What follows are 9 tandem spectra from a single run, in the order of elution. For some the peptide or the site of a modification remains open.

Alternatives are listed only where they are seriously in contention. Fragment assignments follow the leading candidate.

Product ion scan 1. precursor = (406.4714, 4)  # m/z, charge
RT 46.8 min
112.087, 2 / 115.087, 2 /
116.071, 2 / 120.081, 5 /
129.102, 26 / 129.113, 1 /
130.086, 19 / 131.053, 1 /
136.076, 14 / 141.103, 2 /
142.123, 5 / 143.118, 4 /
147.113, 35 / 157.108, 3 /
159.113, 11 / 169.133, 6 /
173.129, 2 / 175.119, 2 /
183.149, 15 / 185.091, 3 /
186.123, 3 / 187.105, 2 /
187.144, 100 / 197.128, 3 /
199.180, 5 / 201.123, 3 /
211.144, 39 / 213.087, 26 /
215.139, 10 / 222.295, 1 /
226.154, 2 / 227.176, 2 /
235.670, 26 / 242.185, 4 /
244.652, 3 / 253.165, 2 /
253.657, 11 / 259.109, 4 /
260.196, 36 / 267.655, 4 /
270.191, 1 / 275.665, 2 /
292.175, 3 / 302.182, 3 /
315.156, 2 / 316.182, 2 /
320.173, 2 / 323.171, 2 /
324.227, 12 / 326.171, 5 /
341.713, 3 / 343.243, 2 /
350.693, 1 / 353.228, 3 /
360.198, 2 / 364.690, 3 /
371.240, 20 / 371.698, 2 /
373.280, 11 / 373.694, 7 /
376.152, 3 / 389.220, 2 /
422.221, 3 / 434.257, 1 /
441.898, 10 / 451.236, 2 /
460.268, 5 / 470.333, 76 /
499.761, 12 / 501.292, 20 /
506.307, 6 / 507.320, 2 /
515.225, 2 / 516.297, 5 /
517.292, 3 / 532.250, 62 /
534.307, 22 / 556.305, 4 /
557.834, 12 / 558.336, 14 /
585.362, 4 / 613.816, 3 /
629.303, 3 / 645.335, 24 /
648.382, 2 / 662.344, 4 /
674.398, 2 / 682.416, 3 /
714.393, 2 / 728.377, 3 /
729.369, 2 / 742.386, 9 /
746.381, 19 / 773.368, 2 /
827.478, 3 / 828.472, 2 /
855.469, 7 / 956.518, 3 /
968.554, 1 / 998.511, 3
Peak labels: 175.119 = y1 +R, 360.198 = y3 +GQ, 773.368 = y6 +EHF, 451.236 = y7++ +K, 998.511 = y8 +P, 499.761 = y8++, 556.305 = y9++ +I, 613.816 = y10++ +D, 662.344 = y11++ +P, 441.898 = y11+++, 201.123 = b2 +LS, 157.108 = y1-H2O, 746.381 = y13-H2O++, 173.129 = a2, 112.087 = Imm-R-NH3, 120.081 = Imm-F, 129.113 = Imm-R
Top candidate: LSVPDIPKEHFGQR
Confidence in the match: 0.90
Cleavages seen: 9 of 13

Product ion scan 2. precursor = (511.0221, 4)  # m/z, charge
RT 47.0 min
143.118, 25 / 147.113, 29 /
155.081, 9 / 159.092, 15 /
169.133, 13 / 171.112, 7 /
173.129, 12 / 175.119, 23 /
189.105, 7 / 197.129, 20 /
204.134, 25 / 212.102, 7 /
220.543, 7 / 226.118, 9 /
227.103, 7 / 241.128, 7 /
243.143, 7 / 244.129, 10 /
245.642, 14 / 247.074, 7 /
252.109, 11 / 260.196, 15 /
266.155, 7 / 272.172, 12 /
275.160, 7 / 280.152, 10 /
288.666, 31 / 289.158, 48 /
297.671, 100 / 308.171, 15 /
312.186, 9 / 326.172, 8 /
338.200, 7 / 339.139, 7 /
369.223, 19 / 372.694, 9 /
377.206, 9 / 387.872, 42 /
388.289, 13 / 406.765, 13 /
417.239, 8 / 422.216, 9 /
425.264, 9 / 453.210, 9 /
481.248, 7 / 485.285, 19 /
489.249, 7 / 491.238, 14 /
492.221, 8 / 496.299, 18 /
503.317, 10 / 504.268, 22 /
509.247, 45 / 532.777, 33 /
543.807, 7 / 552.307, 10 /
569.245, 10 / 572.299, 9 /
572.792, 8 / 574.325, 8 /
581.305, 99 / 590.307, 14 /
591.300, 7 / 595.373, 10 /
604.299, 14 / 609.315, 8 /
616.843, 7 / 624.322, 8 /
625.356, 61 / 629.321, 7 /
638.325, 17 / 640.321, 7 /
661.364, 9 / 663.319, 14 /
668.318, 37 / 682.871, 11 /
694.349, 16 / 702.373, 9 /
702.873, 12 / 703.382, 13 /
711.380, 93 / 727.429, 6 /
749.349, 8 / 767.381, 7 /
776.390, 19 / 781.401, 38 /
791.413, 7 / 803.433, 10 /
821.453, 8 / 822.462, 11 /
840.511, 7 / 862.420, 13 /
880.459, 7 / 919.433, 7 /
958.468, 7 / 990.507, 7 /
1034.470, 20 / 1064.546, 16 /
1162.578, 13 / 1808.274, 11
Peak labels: 147.113 = y1 +K, 204.134 = y2 +G, 491.238 = y5 +GTE, 803.433 = y8 +GVR, 504.268 = y10++ +GF, 1064.546 = y11 +G, 532.777 = y11++, 581.305 = y12++ +P, 387.872 = y12+++, 569.245 = b6, 668.318 = b7 +V, 781.401 = b8 +L, 880.459 = b9 +V, 990.507 = y10-NH3, 572.299 = y12-H2O++, 572.792 = y12-NH3++, 189.105 = a2, 640.321 = a7, 212.102 = int PGG
Top candidate: LCSAHGVLVPGGFGVRGTEGK
Confidence in the match: 0.98
Cleavages seen: 10 of 20
Probable co-eluting peptide: GIHNSIGDYRWQLDKIK/4 at m/z 511.53, with 171.112 = b2, 260.196 = y2, 308.171 = b3, 388.289 = y3, 422.216 = b4, 503.317 = y4, 509.247 = b5

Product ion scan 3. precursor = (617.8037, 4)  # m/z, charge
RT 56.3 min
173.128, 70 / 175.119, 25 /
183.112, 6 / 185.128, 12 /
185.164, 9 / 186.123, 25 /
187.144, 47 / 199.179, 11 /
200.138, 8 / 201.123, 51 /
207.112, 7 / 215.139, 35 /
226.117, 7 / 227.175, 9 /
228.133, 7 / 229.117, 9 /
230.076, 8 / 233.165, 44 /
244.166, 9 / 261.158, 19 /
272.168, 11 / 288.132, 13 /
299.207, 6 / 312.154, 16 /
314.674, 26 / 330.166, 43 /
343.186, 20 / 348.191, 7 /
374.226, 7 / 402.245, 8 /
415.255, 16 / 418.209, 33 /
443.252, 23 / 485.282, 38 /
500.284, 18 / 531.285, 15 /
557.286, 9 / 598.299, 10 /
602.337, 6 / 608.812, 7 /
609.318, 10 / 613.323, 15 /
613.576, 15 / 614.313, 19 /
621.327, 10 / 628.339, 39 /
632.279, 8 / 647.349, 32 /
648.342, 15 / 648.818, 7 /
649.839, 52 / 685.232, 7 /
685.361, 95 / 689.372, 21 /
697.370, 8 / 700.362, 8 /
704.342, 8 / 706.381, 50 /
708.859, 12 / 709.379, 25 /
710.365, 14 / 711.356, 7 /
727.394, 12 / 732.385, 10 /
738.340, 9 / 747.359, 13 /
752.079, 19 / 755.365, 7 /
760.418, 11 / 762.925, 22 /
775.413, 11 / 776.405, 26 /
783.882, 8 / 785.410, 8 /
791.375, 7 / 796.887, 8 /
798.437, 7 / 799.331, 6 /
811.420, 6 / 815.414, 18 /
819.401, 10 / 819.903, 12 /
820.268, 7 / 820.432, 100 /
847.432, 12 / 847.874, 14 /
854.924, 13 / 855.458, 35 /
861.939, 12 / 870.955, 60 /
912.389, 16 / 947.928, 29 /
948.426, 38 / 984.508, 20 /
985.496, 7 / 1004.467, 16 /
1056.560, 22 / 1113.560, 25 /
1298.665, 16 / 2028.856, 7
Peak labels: 418.209 = y4, 799.331 = y7 +HED, 847.874 = y15++, 912.389 = y16++ +E, 947.928 = y17++ +A, 632.279 = y17+++, 1004.467 = y18++ +I, 261.158 = b2 +IF, 348.191 = b3 +S, 557.286 = b15+++, 200.138 = y2-H2O, 201.123 = y2-NH3, 233.165 = a2, 948.426 = y17++ iso1
Top candidate: IFSIIAEGEMHEAIKHEDPCAK
Confidence in the match: 0.90
Cleavages seen: 8 of 21

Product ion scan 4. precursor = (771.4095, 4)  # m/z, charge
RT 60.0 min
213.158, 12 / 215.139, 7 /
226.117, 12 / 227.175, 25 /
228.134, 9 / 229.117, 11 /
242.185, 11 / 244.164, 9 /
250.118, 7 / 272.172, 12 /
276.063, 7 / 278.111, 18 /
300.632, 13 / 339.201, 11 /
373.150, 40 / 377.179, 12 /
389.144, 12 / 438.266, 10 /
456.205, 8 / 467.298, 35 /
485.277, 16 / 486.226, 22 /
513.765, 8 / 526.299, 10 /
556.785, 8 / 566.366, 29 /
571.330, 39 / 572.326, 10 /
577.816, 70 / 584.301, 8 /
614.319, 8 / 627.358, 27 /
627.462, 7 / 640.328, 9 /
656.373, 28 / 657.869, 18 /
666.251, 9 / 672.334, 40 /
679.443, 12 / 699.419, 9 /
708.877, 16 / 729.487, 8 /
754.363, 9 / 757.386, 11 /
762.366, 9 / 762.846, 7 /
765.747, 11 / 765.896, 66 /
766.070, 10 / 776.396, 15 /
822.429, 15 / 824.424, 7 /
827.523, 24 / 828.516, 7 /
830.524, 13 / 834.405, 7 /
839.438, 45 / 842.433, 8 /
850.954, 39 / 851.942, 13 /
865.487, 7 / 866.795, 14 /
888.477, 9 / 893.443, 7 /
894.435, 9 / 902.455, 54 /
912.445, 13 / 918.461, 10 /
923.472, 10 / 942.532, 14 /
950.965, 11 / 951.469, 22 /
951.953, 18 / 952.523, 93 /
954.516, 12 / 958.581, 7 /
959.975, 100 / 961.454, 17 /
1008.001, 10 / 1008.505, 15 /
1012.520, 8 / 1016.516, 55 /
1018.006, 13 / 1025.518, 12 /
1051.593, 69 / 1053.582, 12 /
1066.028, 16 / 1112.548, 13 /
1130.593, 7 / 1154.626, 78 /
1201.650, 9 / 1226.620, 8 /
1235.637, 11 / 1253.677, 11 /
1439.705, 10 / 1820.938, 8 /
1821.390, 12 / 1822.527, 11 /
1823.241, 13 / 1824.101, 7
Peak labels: 571.330 = y5, 699.419 = y6 +K, 827.523 = y7 +K, 942.532 = y8 +D, 1154.626 = y10 +PD, 577.816 = y10++, 1253.677 = y11 +V, 627.358 = y11++, 708.877 = y12++ +Y, 765.896 = y13++ +N, 850.954 = y15++ +GI, 902.455 = y16++ +C, 959.975 = y17++ +D, 640.328 = y17+++, 1016.516 = y18++ +I, 373.150 = b3 +GEW, 486.226 = b4 +I, 614.319 = b5 +K, 839.438 = b8 +PGA, 952.523 = b9 +I, 1051.593 = b10 +V, 526.299 = b10++, 757.386 = y13-NH3++, 842.433 = y15-NH3++, 893.443 = y16-H2O++, 950.965 = y17-H2O++, 951.469 = y17-NH3++, 1008.001 = y18-NH3++, 1226.620 = y23-NH3++, 822.429 = b8-NH3, 213.158 = int IV, 226.117 = int PGA, 228.134 = int IN, 229.117 = int ID, 242.185 = int IK, 250.118 = int NY-CO, 276.063 = int DCG, 278.111 = int NY, 339.201 = int PGAI, 377.179 = int NYV, 456.205 = int PDDK, 584.301 = int PDDKK, 1008.505 = y18-NH3++ iso1
Top candidate: GEWIKPGAIVIDCGINYVPDDKKPNGRK
Confidence in the match: 0.99
Cleavages seen: 17 of 27

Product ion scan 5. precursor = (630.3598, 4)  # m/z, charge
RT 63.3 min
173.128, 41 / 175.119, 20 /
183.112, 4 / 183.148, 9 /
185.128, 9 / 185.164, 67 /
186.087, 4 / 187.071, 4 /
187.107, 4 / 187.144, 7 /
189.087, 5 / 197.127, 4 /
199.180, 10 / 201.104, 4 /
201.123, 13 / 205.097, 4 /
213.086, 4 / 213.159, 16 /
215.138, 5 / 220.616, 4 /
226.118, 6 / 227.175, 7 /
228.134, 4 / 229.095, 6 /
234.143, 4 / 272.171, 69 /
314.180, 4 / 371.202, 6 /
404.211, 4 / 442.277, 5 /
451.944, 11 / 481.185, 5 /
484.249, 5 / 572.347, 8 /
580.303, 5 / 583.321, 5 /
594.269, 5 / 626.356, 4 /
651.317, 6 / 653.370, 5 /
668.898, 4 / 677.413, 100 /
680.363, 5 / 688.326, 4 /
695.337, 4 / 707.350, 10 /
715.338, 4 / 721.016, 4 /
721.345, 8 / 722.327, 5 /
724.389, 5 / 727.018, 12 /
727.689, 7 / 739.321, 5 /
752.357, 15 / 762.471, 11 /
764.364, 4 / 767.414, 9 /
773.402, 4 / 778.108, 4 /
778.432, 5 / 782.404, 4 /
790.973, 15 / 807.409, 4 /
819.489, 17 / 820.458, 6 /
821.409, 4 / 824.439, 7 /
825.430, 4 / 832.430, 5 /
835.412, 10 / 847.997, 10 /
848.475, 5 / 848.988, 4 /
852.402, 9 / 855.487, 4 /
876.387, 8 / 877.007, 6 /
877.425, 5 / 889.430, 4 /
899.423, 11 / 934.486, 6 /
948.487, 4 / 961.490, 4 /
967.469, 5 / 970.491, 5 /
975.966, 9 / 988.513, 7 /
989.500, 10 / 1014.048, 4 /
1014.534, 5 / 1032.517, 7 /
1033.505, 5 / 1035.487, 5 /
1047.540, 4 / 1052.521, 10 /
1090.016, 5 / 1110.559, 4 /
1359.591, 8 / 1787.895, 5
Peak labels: 175.119 = y1 +R, 572.347 = y10++, 677.413 = y12++ +PI, 451.944 = y12+++, 762.471 = y14++ +GL, 790.973 = y15++ +G, 819.489 = y16++ +G, 847.997 = y17++ +G, 778.108 = y24+++, 187.107 = b2 +SV, 442.277 = b4 +RV, 653.370 = b6 +PN, 767.414 = b8 +GG, 824.439 = b9 +G, 1052.521 = b13, 782.404 = b18++, 668.898 = y12-NH3++, 807.409 = b9-NH3, 404.211 = b9-NH3++, 1035.487 = b13-NH3, 773.402 = b18-H2O++, 228.134 = int GGL, 229.095 = int NGG
Top candidate: SVRVPNGGGGGGGLPISTVREVALLR
Confidence in the match: 0.99
Cleavages seen: 13 of 25

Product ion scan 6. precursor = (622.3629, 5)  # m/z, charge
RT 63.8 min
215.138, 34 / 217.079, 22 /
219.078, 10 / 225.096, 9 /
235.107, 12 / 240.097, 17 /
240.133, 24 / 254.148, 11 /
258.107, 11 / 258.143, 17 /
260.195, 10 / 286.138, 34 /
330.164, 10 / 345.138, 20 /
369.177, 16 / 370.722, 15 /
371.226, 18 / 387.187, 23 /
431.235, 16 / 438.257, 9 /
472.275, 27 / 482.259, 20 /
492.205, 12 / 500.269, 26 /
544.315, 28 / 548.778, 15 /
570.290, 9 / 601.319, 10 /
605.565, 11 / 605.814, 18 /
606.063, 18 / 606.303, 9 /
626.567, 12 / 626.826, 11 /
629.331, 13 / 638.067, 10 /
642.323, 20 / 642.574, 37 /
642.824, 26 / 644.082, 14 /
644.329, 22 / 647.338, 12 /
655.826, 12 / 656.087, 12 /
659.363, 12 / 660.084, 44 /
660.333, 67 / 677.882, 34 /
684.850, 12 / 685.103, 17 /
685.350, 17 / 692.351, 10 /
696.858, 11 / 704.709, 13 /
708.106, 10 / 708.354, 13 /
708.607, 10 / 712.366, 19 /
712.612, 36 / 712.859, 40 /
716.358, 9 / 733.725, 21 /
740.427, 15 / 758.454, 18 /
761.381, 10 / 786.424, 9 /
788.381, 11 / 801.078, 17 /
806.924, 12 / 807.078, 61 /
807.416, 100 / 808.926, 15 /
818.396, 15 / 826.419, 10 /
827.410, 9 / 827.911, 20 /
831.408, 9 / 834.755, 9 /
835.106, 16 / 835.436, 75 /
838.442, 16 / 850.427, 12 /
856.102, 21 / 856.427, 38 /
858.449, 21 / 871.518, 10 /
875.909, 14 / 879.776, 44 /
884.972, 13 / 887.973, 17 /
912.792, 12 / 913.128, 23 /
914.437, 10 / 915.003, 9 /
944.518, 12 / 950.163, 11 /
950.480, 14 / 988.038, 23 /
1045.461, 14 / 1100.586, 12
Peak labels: 431.235 = y4, 544.315 = y5 +L, 370.722 = y7++ +PV, 258.143 = b2 +EK, 371.226 = b3 +I, 240.133 = b2-H2O
Top candidate: EKIVAPISDSPKPPPQRVTLTLPVLNAAR
Confidence in the match: 0.60
Close rivals: something unlisted (confidence 0.40)

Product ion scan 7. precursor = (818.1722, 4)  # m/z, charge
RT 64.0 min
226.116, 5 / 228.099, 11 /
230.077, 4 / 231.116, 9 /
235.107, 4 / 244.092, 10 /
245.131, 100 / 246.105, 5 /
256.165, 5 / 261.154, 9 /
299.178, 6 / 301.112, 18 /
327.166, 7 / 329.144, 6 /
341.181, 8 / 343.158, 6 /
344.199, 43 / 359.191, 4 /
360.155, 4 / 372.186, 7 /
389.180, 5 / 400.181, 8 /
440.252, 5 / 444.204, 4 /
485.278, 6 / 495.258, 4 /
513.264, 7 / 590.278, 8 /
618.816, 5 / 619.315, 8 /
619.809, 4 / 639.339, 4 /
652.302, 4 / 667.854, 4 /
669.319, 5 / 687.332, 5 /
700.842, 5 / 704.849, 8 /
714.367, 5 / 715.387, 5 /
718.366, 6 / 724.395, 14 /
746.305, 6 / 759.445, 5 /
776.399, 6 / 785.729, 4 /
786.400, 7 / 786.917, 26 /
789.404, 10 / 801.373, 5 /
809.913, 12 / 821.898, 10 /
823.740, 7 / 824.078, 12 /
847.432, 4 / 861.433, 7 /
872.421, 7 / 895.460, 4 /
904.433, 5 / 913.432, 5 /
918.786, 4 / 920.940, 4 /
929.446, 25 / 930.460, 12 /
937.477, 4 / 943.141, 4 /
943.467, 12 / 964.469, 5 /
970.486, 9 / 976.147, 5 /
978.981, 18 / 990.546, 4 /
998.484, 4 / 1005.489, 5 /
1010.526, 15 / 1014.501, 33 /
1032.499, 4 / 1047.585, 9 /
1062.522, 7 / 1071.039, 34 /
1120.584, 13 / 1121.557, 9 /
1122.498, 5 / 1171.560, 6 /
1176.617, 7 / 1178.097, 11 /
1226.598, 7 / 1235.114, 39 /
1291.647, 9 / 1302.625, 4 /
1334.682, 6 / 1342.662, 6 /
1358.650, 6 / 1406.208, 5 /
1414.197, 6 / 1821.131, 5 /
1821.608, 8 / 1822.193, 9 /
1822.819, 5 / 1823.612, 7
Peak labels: 261.154 = y2 +NK, 590.278 = y5 +AEE, 718.366 = y6 +K, 789.404 = y7 +A, 904.433 = y8 +D, 1032.499 = y9 +Q, 1302.625 = y12 +AAQ, 821.898 = y15++ +PKD, 872.421 = y16++ +T, 929.446 = y17++ +N, 978.981 = y18++ +V, 1014.501 = y19++ +A, 1071.039 = y20++ +L, 714.367 = y20+++, 1120.584 = y21++ +V, 1178.097 = y22++ +D, 785.729 = y22+++, 1235.114 = y23++ +N, 823.740 = y23+++, 1291.647 = y24++ +I, 861.433 = y24+++, 1414.197 = y27++ +GST, 943.141 = y27+++, 976.147 = y28+++ +V, 245.131 = b2 +IM, 344.199 = b3 +V, 372.186 = y3-H2O, 444.204 = y8-NH3++, 920.940 = y17-NH3++, 970.486 = y18-NH3++, 1005.489 = y19-H2O++, 1062.522 = y20-NH3++, 1226.598 = y23-NH3++, 228.099 = int GST-H2O, 230.077 = int ND, 231.116 = int MV, 244.092 = int QD, 246.105 = int GST, 256.165 = int VVG, 329.144 = int NDV, 341.181 = int PKD, 343.158 = int IND, 359.191 = int GSTI, 824.078 = y23+++ iso1, 943.467 = y27+++ iso1
Top candidate: IMVVGSTINDVLAVNTPKDAAQQDAKAEENK
Confidence in the match: 0.99
Cleavages seen: 20 of 30

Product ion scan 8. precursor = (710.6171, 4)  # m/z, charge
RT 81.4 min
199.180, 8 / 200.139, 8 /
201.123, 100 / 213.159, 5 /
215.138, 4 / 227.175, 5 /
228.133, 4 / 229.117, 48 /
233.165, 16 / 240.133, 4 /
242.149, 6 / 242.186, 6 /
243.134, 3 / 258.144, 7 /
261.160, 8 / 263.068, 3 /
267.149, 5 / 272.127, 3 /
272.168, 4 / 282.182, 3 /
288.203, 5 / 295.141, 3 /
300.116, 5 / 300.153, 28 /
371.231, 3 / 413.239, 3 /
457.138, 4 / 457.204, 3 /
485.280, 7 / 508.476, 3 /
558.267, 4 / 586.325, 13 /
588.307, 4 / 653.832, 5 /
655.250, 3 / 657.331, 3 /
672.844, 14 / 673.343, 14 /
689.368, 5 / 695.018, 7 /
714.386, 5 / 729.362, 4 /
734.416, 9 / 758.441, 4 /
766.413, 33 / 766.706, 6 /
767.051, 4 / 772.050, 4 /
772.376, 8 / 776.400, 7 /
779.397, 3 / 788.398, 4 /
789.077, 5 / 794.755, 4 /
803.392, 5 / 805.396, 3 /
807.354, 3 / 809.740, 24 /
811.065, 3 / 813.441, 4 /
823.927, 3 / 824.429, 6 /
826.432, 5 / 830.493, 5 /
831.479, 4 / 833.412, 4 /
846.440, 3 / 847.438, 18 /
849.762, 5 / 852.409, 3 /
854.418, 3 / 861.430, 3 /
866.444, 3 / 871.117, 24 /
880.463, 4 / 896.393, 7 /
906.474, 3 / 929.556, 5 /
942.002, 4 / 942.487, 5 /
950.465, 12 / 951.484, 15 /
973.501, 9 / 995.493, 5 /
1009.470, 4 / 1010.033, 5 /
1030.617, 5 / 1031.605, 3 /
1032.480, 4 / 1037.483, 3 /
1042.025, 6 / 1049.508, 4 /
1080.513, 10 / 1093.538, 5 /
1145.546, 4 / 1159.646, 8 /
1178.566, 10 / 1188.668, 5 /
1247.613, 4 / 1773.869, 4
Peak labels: 1188.668 = y11, 766.413 = y14++ +PM(+15.99)V, 823.927 = y15++ +D, 880.463 = y16++ +L, 973.501 = y18++ +GE, 1042.025 = y19++ +H, 695.018 = y19+++, 1093.538 = y20++ +C, 729.362 = y20+++, 772.050 = y21+++ +Q, 809.740 = y22+++ +L, 847.438 = y23+++ +I, 871.117 = y24+++ +A, 229.117 = b2 +DL, 300.153 = b3 +A, 413.239 = b4 +I, 951.484 = b9, 1080.513 = b10 +E, 258.144 = y2-H2O, 586.325 = y11-NH3++, 734.416 = y14-CH4SO++, 1010.033 = y19-CH4SO++, 588.307 = b11-H2O++, 201.123 = a2, 199.180 = int IL-CO, 215.138 = int LT, 227.175 = int IL, 242.149 = int LQ, 243.134 = int EL, 824.429 = y15++ iso1
Top candidate: DLAILQCHGELDPM(+15.99)VPVRFGALTAEK
Confidence in the match: 0.90
Cleavages seen: 12 of 25

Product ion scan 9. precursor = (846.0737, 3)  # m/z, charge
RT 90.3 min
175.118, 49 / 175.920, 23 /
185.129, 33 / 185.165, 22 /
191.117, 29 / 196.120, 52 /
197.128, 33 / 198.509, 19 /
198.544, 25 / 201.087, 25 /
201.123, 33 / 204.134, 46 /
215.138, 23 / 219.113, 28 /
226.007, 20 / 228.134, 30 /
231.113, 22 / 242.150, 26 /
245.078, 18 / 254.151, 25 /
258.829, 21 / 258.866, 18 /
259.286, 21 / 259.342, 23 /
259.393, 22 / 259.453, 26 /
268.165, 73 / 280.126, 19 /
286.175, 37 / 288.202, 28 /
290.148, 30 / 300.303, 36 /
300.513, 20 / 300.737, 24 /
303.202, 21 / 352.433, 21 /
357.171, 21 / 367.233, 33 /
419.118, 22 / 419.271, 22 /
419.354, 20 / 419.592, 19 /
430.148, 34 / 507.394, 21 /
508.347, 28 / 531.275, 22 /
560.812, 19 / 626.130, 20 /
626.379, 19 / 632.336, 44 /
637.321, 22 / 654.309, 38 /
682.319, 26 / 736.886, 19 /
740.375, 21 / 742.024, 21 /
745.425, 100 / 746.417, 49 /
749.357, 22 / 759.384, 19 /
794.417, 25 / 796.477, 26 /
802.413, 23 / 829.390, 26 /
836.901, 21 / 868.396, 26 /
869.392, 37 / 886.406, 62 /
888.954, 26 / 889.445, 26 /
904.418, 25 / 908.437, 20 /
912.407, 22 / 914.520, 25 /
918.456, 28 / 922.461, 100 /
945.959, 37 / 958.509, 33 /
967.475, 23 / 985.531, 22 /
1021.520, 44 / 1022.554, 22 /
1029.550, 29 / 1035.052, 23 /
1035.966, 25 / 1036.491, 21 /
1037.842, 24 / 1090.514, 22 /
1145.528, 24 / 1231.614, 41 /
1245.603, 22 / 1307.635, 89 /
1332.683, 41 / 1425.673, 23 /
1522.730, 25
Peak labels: 175.118 = y1 +R, 288.202 = y2 +L, 632.336 = y5 +TNE, 745.425 = y6 +L, 1029.550 = y9 +ANV, 1231.614 = y11 +SD, 1332.683 = y12 +T, 967.475 = y19++, 1090.514 = y21++ +DM, 228.134 = b2 +LN, 357.171 = b3 +E
Top candidate: LNEDMACSVAGITSDANVLTNELR
Confidence in the match: 0.90
Cleavages seen: 10 of 23

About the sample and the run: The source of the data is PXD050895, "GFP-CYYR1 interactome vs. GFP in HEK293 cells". Sample organism: Homo sapiens. Sample details: strain: HEK293; material: cell lysate; extract: GFP-Trap affinity pull-down. Proteolysis was carried out with trypsin. Instrument = Q Exactive HF-X; fragmentation = HCD.